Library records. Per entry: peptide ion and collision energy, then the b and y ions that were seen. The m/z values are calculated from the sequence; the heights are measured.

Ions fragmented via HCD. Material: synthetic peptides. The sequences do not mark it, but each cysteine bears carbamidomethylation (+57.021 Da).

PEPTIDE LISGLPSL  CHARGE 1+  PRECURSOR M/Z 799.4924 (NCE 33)
{219.134, 8} (y2)
{227.175, 10} (b2)
{314.207, 2} (b3)
{316.187, 100} (y3)
{371.229, 51} (b4)
{429.271, 3} (y4)
{484.313, 8} (b5)
{668.398, 1} (b7)

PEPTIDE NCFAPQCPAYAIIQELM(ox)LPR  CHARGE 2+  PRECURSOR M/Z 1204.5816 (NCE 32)
{175.119, 5} (y1)
{272.172, 32} (y2)
{275.081, 86} (b2)
{385.256, 11} (y3)
{422.149, 100} (b3)
{493.186, 41} (b4)
{532.291, 10} (y4)
{590.239, 3} (b5)
{645.375, 13} (y5)
{718.298, 7} (b6)
{765.921, 4} (y13^2)
{774.418, 11} (y6)
{845.936, 8} (y14^2)
{878.328, 12} (b7)
{902.476, 25} (y7)
{958.492, 46} (y16^2)
{994.011, 8} (y17^2)
{1015.560, 24} (y8)
{1128.645, 17} (y9)
{1199.682, 24} (y10)
{1209.482, 2} (b10)
{1362.745, 9} (y11)
{1433.782, 1} (y12)
{1530.835, 35} (y13)
{1690.865, 6} (y14)
{1915.977, 7} (y16)

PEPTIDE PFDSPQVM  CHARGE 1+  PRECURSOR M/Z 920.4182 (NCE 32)
{150.058, 9} (y1)
{245.128, 28} (b2)
{360.155, 69} (b3)
{377.185, 11} (y3)
{447.187, 100} (b4)
{474.238, 95} (y4)
{544.240, 28} (b5)
{561.270, 31} (y5)
{672.299, 59} (b6)
{771.367, 37} (b7)

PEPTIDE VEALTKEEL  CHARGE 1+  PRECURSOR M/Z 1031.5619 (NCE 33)
{132.102, 4} (y1)
{229.118, 52} (b2)
{300.155, 100} (b3)
{413.239, 15} (b4)
{514.287, 11} (b5)
{518.282, 39} (y4)
{619.330, 24} (y5)
{642.382, 3} (b6)
{732.414, 5} (y6)
{771.425, 43} (b7)
{803.451, 6} (y7)
{900.467, 22} (b8)

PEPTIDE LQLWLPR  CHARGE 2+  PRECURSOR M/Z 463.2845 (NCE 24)
{242.150, 61} (b2)
{272.172, 13} (y2)
{342.713, 2} (y5^2)
{355.234, 11} (b3)
{385.256, 13} (y3)
{406.742, 4} (y6^2)
{541.313, 2} (b4)
{571.335, 40} (y4)
{654.397, 1} (b5)
{684.419, 100} (y5)
{812.478, 5} (y6)

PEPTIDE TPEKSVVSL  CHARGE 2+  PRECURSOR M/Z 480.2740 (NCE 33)
{132.102, 45} (y1)
{199.108, 13} (b2)
{219.134, 100} (y2)
{318.202, 2} (y3)
{321.676, 2} (b6^2)
{328.150, 7} (b3)
{371.211, 2} (b7^2)
{414.727, 3} (b8^2)
{429.750, 27} (y8^2)
{456.245, 11} (b4)
{543.277, 10} (b5)
{632.398, 5} (y6)
{642.346, 21} (b6)
{741.414, 24} (b7)
{761.440, 8} (y7)
{828.446, 8} (b8)
{858.493, 5} (y8)

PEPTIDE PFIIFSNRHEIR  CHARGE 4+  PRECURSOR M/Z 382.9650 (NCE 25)
{175.119, 9} (y1)
{245.128, 32} (b2)
{277.656, 1} (y4^2)
{288.203, 26} (y2)
{304.498, 4} (y7^3)
{353.521, 7} (y8^3)
{358.213, 42} (b3)
{391.216, 6} (y9^3)
{412.728, 18} (y6^2)
{417.246, 7} (y3)
{428.911, 5} (y10^3)
{456.244, 97} (y7^2)
{471.297, 14} (b4)
{477.933, 7} (y11^3)
{529.778, 100} (y8^2)
{554.305, 2} (y4)
{586.320, 86} (y9^2)
{642.862, 14} (y10^2)

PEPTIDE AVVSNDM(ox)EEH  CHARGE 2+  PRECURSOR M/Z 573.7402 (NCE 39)
{156.077, 54} (y1)
{171.113, 100} (b2)
{270.181, 7} (b3)
{285.119, 25} (y2)
{414.162, 13} (y3)
{439.153, 3} (y7^2)
{561.197, 13} (y4)
{676.224, 12} (y5)
{790.267, 11} (y6)
{877.299, 30} (y7)
{976.368, 11} (y8)

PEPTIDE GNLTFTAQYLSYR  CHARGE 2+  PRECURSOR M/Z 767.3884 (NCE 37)
{172.072, 84} (b2)
{175.119, 27} (y1)
{285.156, 21} (b3)
{338.182, 11} (y2)
{386.203, 9} (b4)
{425.214, 30} (y3)
{533.272, 2} (b5)
{538.298, 18} (y4)
{701.362, 30} (y5)
{829.420, 37} (y6)
{900.457, 63} (y7)
{1001.505, 100} (y8)
{1148.573, 89} (y9)
{1249.621, 58} (y10)
{1362.705, 4} (y11)

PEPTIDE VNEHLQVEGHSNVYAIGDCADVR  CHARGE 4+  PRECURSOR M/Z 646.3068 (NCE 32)
{175.119, 10} (y1)
{214.119, 2} (b2)
{274.187, 48} (y2)
{310.645, 9} (y5^2)
{343.161, 1} (b3)
{368.158, 3} (y6^2)
{389.214, 12} (y3)
{396.669, 2} (y7^2)
{448.881, 3} (b12^3)
{453.211, 6} (y8^2)
{460.251, 19} (y4)
{480.220, 5} (b4)
{481.904, 2} (b13^3)
{572.281, 5} (b10^2)
{593.304, 7} (b5)
{615.797, 7} (b11^2)
{620.282, 32} (y5)
{621.288, 9} (y17^3)
{672.818, 55} (b12^2)
{721.363, 6} (b6)
{722.352, 100} (b13^2)
{735.309, 20} (y6)
{747.355, 2} (y20^3)
{790.370, 14} (y21^3)
{792.331, 86} (y7)
{803.884, 39} (b14^2)
{820.431, 5} (b7)
{839.403, 44} (b15^2)
{895.945, 3} (b16^2)
{905.415, 12} (y8)
{949.474, 5} (b8)
{976.452, 8} (y9)
{981.969, 2} (b18^2)
{1006.495, 3} (b9)
{1143.554, 2} (b10)
{1443.698, 2} (b13)

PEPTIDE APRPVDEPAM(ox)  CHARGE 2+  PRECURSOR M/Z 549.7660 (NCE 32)
{166.053, 90} (y1)
{169.097, 8} (b2)
{237.090, 20} (y2)
{318.677, 2} (b6^2)
{325.198, 11} (b3)
{334.143, 52} (y3)
{383.198, 7} (b7^2)
{431.725, 10} (b8^2)
{467.243, 2} (b9^2)
{521.319, 7} (b5)
{636.346, 52} (b6)
{765.389, 100} (b7)
{774.334, 1} (y7)
{862.442, 5} (b8)
{930.435, 1} (y8)
{933.479, 51} (b9)

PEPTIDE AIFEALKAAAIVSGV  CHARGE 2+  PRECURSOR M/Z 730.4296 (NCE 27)
{118.086, 19} (y1)
{175.108, 35} (y2)
{185.128, 16} (b2)
{262.140, 100} (y3)
{332.197, 8} (b3)
{361.208, 46} (y4)
{422.750, 2} (b8^2)
{458.269, 9} (b9^2)
{461.239, 9} (b4)
{474.292, 10} (y5)
{493.787, 32} (b10^2)
{532.277, 29} (b5)
{545.329, 8} (y6)
{550.329, 33} (b11^2)
{599.863, 10} (b12^2)
{616.366, 2} (y7)
{643.379, 10} (b13^2)
{645.361, 30} (b6)
{671.890, 4} (b14^2)
{773.456, 5} (b7)
{815.499, 9} (y9)
{844.493, 12} (b8)
{915.530, 44} (b9)
{928.583, 7} (y10)
{986.567, 84} (b10)
{999.620, 6} (y11)
{1099.651, 92} (b11)
{1128.662, 5} (y12)
{1198.719, 49} (b12)
{1275.731, 4} (y13)
{1285.751, 4} (b13)
{1342.773, 2} (b14)